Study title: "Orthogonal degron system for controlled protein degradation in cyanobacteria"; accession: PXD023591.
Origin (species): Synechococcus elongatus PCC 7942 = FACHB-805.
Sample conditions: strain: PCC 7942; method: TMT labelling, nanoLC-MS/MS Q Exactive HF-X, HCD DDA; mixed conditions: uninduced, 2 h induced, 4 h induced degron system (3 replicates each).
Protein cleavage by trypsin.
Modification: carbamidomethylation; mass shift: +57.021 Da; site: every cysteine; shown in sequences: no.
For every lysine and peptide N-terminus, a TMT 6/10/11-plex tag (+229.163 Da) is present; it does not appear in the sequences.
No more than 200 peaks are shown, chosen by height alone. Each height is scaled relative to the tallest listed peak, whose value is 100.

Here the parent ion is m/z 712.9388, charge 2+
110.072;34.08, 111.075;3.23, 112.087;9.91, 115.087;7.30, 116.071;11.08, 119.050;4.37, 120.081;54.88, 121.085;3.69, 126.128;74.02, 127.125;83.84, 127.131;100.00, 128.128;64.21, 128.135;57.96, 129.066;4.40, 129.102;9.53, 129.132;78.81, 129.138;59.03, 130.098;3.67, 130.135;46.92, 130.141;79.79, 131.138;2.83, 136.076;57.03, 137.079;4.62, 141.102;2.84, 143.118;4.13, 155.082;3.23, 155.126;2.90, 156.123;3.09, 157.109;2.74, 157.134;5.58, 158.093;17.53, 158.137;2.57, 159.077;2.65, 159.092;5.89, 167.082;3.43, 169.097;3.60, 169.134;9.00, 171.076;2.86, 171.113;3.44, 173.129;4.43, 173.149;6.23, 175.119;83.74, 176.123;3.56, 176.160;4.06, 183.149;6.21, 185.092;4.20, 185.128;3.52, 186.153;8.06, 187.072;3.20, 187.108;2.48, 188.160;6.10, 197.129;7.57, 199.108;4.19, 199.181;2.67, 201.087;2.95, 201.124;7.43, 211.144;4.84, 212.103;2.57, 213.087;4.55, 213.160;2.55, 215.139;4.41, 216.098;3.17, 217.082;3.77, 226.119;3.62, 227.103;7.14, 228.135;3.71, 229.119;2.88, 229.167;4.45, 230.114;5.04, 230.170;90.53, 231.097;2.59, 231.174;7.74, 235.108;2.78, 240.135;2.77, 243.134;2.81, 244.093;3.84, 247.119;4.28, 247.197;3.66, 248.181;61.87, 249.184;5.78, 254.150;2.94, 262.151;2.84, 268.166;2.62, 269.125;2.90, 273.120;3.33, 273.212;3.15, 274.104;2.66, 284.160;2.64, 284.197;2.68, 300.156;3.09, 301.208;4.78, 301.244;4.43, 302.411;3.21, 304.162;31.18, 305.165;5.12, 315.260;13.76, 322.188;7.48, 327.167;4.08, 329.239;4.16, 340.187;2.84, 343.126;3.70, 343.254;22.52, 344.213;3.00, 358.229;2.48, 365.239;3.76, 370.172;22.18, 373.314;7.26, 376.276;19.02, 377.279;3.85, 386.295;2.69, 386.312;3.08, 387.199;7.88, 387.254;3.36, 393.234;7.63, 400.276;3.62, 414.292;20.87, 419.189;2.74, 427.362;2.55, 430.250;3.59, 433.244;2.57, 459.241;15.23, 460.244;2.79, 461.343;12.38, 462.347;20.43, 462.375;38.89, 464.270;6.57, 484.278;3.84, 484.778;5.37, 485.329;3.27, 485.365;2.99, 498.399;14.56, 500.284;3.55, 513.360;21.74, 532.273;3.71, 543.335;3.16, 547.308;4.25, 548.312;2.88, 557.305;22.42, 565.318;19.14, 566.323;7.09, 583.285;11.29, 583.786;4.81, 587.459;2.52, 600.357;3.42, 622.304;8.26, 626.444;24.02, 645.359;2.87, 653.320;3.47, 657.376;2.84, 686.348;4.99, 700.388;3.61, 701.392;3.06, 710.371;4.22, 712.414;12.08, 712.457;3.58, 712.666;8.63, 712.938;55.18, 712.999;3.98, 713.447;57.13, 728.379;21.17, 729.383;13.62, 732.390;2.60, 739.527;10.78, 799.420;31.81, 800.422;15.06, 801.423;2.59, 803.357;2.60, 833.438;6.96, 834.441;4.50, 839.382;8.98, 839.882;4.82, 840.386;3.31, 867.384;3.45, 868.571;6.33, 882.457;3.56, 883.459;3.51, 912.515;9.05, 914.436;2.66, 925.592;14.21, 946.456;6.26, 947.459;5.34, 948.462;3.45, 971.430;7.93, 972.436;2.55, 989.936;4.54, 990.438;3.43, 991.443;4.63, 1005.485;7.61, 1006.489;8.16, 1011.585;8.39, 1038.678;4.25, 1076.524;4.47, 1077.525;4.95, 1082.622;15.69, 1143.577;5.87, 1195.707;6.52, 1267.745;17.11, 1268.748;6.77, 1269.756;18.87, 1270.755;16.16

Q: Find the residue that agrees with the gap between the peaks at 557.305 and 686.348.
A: For a gap of 129.043, the match is glutamate (E), with residue mass 129.043.

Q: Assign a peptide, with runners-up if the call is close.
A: LAVLIEGLPDR - 99%

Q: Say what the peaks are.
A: imm. R-NH3 (112.087); reporter (126.128); reporter (127.125); reporter (127.131); reporter (128.128); reporter (128.135); reporter (129.132); reporter (129.138); reporter (130.135); reporter (130.141); reporter (131.138); y_1-H2O (157.109); y_1-NH3 (158.093); y_1 (175.119); y_1 isotope (176.123); intact tag (230.170); intact tag isotope (231.174); GLP internal (268.166); y_2-NH3 (273.120); AVL internal (284.197); IEG internal (300.156); a_1 (315.260); b_1 (343.254); y_3-NH3 (370.172); a_2 (386.295); y_3 (387.199); b_2 (414.292); a_3 (485.365); y_4 (500.284); b_3 (513.360); y_5 (557.305); b_4 (626.444); y_6 (686.348); p++ (712.938); b_5 (739.527); b_6 (868.571); y_8 (912.515); b_7 (925.592); y_9 (1011.585); b_8 (1038.678); y_10 (1082.622)